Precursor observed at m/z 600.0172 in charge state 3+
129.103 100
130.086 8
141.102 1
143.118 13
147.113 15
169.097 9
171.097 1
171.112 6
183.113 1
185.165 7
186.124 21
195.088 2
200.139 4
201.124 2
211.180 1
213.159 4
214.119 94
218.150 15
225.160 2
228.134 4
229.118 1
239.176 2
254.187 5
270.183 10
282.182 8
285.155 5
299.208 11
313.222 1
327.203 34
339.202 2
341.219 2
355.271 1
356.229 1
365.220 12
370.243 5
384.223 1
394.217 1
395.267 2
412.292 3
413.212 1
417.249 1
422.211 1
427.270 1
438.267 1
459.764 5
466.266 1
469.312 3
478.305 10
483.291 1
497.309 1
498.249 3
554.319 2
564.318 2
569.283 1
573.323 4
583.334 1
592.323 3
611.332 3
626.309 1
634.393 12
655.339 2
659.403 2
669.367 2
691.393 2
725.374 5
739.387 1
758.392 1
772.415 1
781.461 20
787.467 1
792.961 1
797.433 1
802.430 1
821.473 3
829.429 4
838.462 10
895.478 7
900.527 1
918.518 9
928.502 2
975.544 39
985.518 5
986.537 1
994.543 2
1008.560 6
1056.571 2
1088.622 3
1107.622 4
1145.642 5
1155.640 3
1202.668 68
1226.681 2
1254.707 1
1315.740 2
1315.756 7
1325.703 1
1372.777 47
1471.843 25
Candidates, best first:
1. (+57.02)-VGIVGIGGIGHFGVLFAK (80%)
Observed mass: 1797.030 Da
Fragment annotation:
129.103 → a1
130.086 → y1-17
143.118 → GI-28 internal
147.113 → y1
171.112 → GI internal
183.113 → y3(2+)
185.165 → IV-28 internal
186.124 → a2
195.088 → GH internal
200.139 → y2-18
201.124 → y2-17
213.159 → IV internal
214.119 → b2
218.150 → y2
228.134 → GIG internal
270.183 → GIV internal
285.155 → GIGG internal
299.208 → a3
327.203 → b3
341.219 → IGGI internal
365.220 → y3
417.249 → FGVL internal
459.764 → y8(2+)
478.305 → y4
483.291 → b5
573.323 → y11(2+)
634.393 → y6
781.461 → y7
792.961 → y16(2+)
821.473 → y17(2+)
918.518 → y8
975.544 → y9
1088.622 → y10
1145.642 → y11
1202.668 → y12
1315.756 → y13
1372.777 → y14
1471.843 → y15

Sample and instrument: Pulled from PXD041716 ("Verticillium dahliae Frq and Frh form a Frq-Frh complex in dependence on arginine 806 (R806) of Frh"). Taxonomy: Verticillium dahliae JR2. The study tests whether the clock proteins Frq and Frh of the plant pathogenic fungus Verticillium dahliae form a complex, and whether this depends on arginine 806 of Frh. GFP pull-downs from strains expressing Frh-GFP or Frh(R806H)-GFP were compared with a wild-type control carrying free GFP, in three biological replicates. Experimental condition: strain: JR2; material: mycelium; medium: simulated xylem medium; time: 2 days; extract: GFP pull-down eluate. Proteins were cut into peptides with trypsin. Mass spectrometer used: Q Exactive HF. The software merged each recognised isotope cluster into one peak at charge 1.